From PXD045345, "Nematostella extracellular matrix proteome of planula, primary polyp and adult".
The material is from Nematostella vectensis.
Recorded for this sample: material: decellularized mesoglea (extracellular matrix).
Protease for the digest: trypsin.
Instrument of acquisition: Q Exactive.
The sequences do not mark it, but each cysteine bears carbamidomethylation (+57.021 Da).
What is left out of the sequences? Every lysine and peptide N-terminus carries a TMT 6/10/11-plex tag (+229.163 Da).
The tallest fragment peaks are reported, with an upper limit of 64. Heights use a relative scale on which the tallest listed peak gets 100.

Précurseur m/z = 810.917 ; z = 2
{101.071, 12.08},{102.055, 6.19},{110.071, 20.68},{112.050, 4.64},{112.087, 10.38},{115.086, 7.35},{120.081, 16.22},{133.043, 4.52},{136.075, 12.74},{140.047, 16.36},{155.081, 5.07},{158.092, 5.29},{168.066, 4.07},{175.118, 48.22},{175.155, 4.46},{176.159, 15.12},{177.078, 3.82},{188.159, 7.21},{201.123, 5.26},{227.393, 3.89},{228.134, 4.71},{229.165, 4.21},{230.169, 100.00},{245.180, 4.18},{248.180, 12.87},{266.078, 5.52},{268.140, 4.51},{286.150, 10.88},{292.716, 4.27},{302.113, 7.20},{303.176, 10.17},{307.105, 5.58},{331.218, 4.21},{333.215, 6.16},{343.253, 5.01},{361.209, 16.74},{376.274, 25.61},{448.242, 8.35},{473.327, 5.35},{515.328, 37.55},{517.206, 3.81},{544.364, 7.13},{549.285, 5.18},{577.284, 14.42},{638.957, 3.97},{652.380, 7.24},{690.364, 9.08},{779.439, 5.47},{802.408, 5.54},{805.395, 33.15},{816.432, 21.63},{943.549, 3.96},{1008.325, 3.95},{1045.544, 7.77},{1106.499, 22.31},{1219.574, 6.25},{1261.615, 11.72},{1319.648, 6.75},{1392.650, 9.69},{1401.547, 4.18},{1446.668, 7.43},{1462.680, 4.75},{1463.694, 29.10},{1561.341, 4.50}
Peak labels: 101.071 imm. Q, 102.055 imm. E, 112.087 imm. R-NH3, 158.092 y1-NH3, 175.118 y1, 230.169 cleaved tag, 286.150 y2-NH3, 303.176 y2, 333.215 a1, 361.209 b1, 448.242 b2, 515.328 y4, 549.285 a3, 577.284 b3, 690.364 b4, 805.395 b5, 816.432 y6, 1106.499 b7, 1219.574 b8
Sequence: MSELDWDLVQR (secure, 99%)
Formula: C68[13C]4H114N17[15N]O22S | Calculated mass: 1619.8180 Da | Cleavages seen: 9 of 10 | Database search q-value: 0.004 | Protein: Peroxisomal multifunctional enzyme type 2 (NEMVEDRAFT_v1g217427, A7STV7) | Location: 112-122 | Protein's organism: Nematostella vectensis | Residues the ladder does not order: W6-D7